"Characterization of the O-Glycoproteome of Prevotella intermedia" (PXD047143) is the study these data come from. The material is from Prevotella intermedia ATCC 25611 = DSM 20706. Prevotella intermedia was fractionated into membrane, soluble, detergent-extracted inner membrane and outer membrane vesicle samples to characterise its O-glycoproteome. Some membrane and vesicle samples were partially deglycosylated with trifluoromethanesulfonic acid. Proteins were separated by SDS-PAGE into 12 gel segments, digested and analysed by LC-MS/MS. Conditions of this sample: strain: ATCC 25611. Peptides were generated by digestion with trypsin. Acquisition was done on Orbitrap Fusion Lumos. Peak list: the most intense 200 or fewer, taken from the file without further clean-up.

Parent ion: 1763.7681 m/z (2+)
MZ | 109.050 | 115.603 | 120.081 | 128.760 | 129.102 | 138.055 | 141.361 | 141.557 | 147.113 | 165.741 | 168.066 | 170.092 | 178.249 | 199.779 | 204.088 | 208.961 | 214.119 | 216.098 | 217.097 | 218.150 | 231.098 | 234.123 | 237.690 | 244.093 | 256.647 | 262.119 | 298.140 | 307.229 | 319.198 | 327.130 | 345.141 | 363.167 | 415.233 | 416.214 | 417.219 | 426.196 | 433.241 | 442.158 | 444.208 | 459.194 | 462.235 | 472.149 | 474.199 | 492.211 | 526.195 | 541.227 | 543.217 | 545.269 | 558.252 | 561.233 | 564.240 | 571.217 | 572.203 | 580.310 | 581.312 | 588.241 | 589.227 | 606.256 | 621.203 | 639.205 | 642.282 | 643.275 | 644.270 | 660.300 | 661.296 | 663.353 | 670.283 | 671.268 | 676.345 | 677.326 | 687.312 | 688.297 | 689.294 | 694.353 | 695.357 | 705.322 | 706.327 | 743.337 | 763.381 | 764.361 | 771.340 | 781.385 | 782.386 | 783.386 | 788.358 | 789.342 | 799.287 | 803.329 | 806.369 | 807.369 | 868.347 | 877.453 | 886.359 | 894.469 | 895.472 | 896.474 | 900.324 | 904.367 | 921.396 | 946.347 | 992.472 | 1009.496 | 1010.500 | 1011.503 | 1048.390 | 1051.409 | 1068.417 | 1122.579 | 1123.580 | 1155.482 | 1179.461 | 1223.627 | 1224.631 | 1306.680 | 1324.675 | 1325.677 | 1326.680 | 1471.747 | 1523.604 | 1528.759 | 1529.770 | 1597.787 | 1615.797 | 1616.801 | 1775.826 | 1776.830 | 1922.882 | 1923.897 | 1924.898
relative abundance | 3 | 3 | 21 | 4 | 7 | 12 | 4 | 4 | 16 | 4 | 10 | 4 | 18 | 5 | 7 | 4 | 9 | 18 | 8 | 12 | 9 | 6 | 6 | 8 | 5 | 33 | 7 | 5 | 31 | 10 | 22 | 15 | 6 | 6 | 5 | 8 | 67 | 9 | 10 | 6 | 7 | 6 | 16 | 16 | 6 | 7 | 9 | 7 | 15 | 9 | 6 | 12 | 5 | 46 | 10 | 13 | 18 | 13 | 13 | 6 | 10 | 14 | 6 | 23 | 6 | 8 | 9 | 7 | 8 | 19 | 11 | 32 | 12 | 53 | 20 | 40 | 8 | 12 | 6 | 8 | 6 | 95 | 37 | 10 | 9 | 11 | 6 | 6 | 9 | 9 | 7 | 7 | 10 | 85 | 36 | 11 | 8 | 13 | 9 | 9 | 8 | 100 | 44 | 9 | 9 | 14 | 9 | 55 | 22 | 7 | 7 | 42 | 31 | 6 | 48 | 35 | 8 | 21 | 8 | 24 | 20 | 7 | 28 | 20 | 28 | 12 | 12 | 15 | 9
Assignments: 147.11 [y1], 218.15 [y2], 319.20 [y3], 433.24 [y4], 580.31 [y5], 694.35 [y6], 781.39 [y7], 894.47 [y8], 1009.50 [y9], 1122.58 [y10], 1223.63 [y11], 1324.68 [y12], 1471.75 [y13], 1528.76 [y14], 1615.80 [y15], 1775.83 [y16], 1922.88 [y17], 262.12 [b2], 363.17 [b3], 492.21 [b4], 606.26 [b5], 705.32 [b6], 806.37 [b7], 921.40 [b8], 129.10 [y1-H2O], 415.23 [y4-H2O], 416.21 [y4-NH3], 676.35 [y6-H2O], 677.33 [y6-NH3], 763.38 [y7-H2O], 764.36 [y7-NH3], 992.47 [y9-NH3], 1597.79 [y15-H2O], 474.20 [b4-H2O], 588.24 [b5-H2O], 589.23 [b5-NH3], 687.31 [b6-H2O], 688.30 [b6-NH3], 788.36 [b7-H2O], 789.34 [b7-NH3], 904.37 [b8-NH3], 1179.46 [b11-NH3], 234.12 [a2], 214.12 [internal-NV], 216.10 [internal-NT], 231.10 [internal-TE], 244.09 [internal-EN], 327.13 [internal-NTE-H2O], 345.14 [internal-NTE], 444.21 [internal-TENV], 462.24 [internal-LSNF], 120.08 [F immonium], 581.31 [y5 isotope], 689.29 [b6-NH3 isotope], 695.36 [y6 isotope], 706.33 [b6 isotope], 782.39 [y7 isotope], 783.39 [y7 2nd isotope], 807.37 [b7 isotope], 895.47 [y8 isotope], 896.47 [y8 2nd isotope], 1010.50 [y9 isotope], 1011.50 [y9 2nd isotope], 1123.58 [y10 isotope], 1224.63 [y11 isotope], 1325.68 [y12 isotope], 1326.68 [y12 2nd isotope], 1529.77 [y14 isotope], 1616.80 [y15 isotope], 1776.83 [y16 isotope], 1923.90 [y17 isotope], 1924.90 [y17 2nd isotope]
Best candidate: FNTENVTDMGSM(+15.99)FNFC(+57.02)SGFTTLDLSNFNTAK, probability 50%; else FNTENVTDM(+15.99)GSMFNFC(+57.02)SGFTTLDLSNFNTAK, probability 45%
The site of the modification is ambiguous.